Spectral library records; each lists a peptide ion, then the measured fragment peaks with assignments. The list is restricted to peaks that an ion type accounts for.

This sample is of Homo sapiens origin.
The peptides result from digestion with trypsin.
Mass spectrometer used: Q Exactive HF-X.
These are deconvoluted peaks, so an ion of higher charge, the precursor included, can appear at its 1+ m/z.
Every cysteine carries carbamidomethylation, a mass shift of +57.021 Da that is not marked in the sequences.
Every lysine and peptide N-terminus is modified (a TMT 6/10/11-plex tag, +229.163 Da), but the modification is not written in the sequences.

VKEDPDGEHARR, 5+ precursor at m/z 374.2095
{110.071, 100%} H immonium
{175.119, 13%} y1
{230.170, 33%} cleaved tag
{411.701, 2%} y7-H2O 2+
{522.289, 4%} y4-NH3
{539.316, 4%} y4
{658.501, 6%} a2
{686.496, 17%} b2
{725.379, 21%} y6
{787.544, 9%} a3
{815.538, 10%} b3
{823.379, 3%} y7-NH3
{840.406, 12%} y7
{919.446, 3%} y8-H2O
{930.565, 22%} b4
{937.458, 4%} y8
P(correct): 99%

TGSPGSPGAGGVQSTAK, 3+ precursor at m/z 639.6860
{101.072, 9%} Q immonium
{155.082, 20%} internal-PG
{157.098, 4%} internal-GV
{214.120, 5%} internal-GGV
{226.120, 16%} internal-PGA
{228.136, 5%} internal-VQ
{230.172, 31%} cleaved tag
{242.115, 4%} internal-GSP
{283.142, 12%} internal-PGAG
{331.220, 7%} b1
{340.165, 20%} internal-PGAGG
{376.278, 58%} y1
{388.242, 6%} b2
{439.233, 9%} internal-PGAGGV
{447.281, 9%} a3
{447.316, 60%} y2
{457.264, 6%} b3-H2O
{475.275, 54%} b3
{548.364, 49%} y3
{617.387, 4%} y4-H2O
{629.350, 31%} b5
{635.397, 81%} y4
{688.388, 43%} a6
{698.372, 36%} b6-H2O
{716.383, 100%} b6
{745.446, 23%} y5-H2O
{746.429, 24%} y5-NH3
{763.457, 47%} y5
{795.425, 7%} b7-H2O
{813.435, 5%} b7
{852.447, 12%} b8-H2O
{870.458, 31%} b8
{913.500, 9%} a9
{923.484, 5%} b9-H2O
{941.495, 21%} b9
{976.569, 4%} y8
{977.574, 5%} y8 iso1
{998.518, 13%} b10
{1027.546, 4%} a11
{1037.529, 11%} b11-H2O
{1055.540, 60%} b11
{1126.612, 7%} a12
{1154.608, 11%} b12
{1201.688, 8%} y11
P(correct): 99%